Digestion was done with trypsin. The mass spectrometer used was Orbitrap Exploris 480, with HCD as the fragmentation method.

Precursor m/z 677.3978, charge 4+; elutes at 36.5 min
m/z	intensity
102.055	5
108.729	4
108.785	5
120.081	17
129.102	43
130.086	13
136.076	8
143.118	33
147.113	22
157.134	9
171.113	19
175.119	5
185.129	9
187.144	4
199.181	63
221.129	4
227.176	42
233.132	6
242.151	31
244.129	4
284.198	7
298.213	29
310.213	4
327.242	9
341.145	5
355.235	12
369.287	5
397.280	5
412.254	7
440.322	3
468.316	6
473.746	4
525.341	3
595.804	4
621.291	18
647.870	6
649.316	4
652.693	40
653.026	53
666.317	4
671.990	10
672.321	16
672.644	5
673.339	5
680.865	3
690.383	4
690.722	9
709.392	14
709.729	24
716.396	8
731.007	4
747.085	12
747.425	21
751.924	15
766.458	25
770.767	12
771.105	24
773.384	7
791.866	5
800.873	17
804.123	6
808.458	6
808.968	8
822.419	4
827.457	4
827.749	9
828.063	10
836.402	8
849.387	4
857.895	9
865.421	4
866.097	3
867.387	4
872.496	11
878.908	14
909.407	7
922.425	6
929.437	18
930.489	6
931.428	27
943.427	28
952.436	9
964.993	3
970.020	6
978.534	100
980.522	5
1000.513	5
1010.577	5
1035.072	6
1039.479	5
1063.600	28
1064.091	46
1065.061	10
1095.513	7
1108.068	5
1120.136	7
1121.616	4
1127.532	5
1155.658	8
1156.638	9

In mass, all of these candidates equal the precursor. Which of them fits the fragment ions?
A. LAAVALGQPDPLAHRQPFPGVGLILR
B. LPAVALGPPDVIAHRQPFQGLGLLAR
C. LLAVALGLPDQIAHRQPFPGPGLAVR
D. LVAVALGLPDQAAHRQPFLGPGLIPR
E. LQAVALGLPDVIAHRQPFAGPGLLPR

C (LLAVALGLPDQIAHRQPFPGPGLAVR). b and y ions matched: 3 for A, 1 for B, 23 for C, 3 for D and 3 for E.

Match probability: 0.99
Peak assignments:
y1	175.119
y8	766.458
y10	1010.577
y12^2+	647.870
y13^2+	716.396
y14^2+	751.924
y15^2+	808.458
y16^2+	872.496
y18^2+	978.534
y18^3+	652.693
y19^2+	1035.072
y19^3+	690.383
y20^2+	1063.600
y20^3+	709.392
y21^2+	1120.136
y21^3+	747.085
y22^2+	1155.658
y22^3+	770.767
y24^3+	827.457
b2	227.176
b3	298.213
b4	397.280
b5	468.316
y11-NH3	1121.616
y18-NH3^2+	970.020
a2	199.181
a4	369.287
a5	440.322
int(AVA)	242.151
int(LAV)	284.198
int(PDQ)	341.145
int(LAVA)	355.235
immonium F	120.081
y18^3+ M+1	653.026
y19^3+ M+1	690.722
y20^3+ M+1	709.729
y21^3+ M+1	747.425
y22^3+ M+1	771.105